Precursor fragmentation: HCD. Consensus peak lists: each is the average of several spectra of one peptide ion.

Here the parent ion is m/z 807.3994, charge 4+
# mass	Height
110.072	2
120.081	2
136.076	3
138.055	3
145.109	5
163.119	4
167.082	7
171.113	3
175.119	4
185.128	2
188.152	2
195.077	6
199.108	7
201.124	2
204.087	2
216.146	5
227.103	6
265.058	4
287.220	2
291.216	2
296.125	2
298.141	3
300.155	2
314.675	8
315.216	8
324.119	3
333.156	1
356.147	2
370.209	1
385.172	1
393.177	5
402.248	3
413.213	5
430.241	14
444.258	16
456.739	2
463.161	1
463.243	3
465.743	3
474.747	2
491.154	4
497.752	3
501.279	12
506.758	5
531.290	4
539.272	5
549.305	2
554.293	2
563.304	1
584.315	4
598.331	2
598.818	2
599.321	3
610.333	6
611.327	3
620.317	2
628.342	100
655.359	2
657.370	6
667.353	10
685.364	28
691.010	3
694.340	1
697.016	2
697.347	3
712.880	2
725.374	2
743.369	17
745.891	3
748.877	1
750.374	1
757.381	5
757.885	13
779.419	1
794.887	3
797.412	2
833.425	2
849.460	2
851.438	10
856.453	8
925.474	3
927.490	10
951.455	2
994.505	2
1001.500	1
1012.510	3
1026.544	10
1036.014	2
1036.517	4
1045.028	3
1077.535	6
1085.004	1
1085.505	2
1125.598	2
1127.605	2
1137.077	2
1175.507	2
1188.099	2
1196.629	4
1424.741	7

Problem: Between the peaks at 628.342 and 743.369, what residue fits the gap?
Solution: That is a gap of 115.027, so it matches aspartate (D) (residue mass 115.027).

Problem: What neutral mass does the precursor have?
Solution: 3225.568 Da; that is (m/z − 1.00728) times 4.

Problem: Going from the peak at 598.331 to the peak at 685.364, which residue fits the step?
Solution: A difference of 87.033 is observed; it matches serine (S), residue mass 87.032.

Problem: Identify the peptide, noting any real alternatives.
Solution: {"[iTRAQ4plex]-AVEGPSPS[Phospho]PEPEEK[iTRAQ4plex]PAESLAIDPTPGTR": "high"}

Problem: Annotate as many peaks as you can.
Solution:
* 145.109 = cleaved tag
* 171.113 = PT-CO internal
* 175.119 = y1
* 185.128 = LA internal
* 188.152 = a1
* 199.108 = PT internal
* 201.124 = SL internal
* 216.146 = b1
* 227.103 = PE internal
* 265.058 = PS[Phospho] internal
* 287.220 = a2
* 298.141 = PAE internal
* 300.155 = AID internal
* 314.675 = y6^2
* 315.216 = b2
* 356.147 = EPE internal
* 385.172 = PAES internal
* 402.248 = EK[iTRAQ4plex] internal
* 413.213 = y4-NH3
* 430.241 = y4
* 444.258 = b3
* 491.154 = PS[Phospho]PE internal
* 501.279 = b4
* 531.290 = y5
* 598.331 = b5
* 610.333 = y6-H2O
* 611.327 = y6-H2O isotope
* 620.317 = y12-NH3^2
* 628.342 = y6
* 657.370 = a6
* 667.353 = b6-H2O
* 685.364 = b6
* 712.880 = y14^2
* 743.369 = y7
* 851.438 = b8-H3PO4
* 856.453 = y8
* 927.490 = y9
* 1001.500 = b17-H3PO4^2
* 1026.544 = y18^2
* 1045.028 = b18-H3PO4^2
* 1077.535 = b10-H3PO4
* 1085.004 = b18-H2O^2
* 1085.505 = b18-NH3^2
* 1127.605 = y11
* 1137.077 = b20-H3PO4^2
* 1175.507 = b10
* 1424.741 = y14

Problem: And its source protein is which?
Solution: Ras-responsive element-binding protein 1 (Rreb1, Q3UH06), residues 1445 to 1472.

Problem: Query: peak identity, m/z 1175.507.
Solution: m/z 1175.507 is labelled b10, which refers to the first 10 residues (AVEGPSPSPE), charge 1+.

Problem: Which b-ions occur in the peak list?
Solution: b1, b2, b3, b4, b5, b6 and b10.